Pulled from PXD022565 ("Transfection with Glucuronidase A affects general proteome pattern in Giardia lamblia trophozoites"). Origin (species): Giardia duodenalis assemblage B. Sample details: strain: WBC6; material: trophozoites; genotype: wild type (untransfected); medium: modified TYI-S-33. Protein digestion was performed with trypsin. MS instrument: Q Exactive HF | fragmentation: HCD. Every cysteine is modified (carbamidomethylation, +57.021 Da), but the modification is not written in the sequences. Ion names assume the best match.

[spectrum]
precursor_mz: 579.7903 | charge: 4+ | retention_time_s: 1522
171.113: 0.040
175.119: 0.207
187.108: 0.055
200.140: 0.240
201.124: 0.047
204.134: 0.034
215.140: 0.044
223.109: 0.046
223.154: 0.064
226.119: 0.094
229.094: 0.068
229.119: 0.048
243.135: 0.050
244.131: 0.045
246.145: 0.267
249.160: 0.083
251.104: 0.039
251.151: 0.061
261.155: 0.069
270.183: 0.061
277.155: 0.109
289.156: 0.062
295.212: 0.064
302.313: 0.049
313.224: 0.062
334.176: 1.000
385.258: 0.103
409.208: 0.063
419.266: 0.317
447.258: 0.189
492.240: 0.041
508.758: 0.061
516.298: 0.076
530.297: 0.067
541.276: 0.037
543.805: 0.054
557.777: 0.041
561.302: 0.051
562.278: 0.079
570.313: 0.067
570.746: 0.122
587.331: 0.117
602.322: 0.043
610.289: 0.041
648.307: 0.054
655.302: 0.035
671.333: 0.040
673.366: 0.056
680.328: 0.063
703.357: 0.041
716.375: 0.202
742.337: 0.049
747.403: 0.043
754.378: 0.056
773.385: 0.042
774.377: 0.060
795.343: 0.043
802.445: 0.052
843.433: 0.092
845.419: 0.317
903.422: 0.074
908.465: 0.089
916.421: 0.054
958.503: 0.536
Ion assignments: 843.433 is b8, 261.155 is y2, 680.328 is b12^2, 673.366 is y6, 754.378 is b7-H2O, 648.307 is b17^3, 244.131 is y2-NH3, 602.322 is y5, 610.289 is b16^3, 671.333 is b12-H2O^2, 541.276 is b10^2
Top hit: RQPTSTTAHTFMFHANNINK, fairly high, 90%
Elemental formula: C100H154N32O30S
Monoisotopic mass: 2315.1229 Da
Error: +4.0 ppm
Intensity explained: 9%
Probably mixed in: AKLEEAMPIR (2+, m/z 579.32): 175.119 is y1, 200.140 is b2, 313.224 is b3, 385.258 is y3, 516.298 is y4, 587.331 is y5, 716.375 is y6, 773.385 is b7, 845.419 is y7, 958.503 is y8